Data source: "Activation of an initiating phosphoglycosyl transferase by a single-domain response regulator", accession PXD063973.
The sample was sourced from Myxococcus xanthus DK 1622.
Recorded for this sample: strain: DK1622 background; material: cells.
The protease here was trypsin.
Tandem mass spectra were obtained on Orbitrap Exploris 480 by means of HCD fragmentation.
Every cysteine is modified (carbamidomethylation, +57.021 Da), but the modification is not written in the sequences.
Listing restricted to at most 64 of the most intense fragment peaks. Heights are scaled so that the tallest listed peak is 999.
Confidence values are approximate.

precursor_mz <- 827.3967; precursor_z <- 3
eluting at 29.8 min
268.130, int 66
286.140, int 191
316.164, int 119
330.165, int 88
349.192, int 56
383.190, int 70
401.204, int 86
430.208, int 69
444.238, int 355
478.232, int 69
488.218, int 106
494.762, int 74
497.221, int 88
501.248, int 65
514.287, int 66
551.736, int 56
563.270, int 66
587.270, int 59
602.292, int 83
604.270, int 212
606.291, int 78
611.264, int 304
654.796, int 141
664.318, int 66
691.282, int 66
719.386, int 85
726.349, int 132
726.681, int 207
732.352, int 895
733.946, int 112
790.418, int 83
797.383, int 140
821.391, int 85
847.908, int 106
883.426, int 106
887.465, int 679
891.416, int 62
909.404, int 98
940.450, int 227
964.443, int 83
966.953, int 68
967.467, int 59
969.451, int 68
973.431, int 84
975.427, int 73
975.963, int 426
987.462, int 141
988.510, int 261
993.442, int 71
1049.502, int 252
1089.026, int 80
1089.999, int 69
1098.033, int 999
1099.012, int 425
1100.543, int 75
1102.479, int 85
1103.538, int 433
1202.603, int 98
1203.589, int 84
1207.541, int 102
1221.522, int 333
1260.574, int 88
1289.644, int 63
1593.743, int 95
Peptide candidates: not identified
Measured neutral mass: 2479.168 Da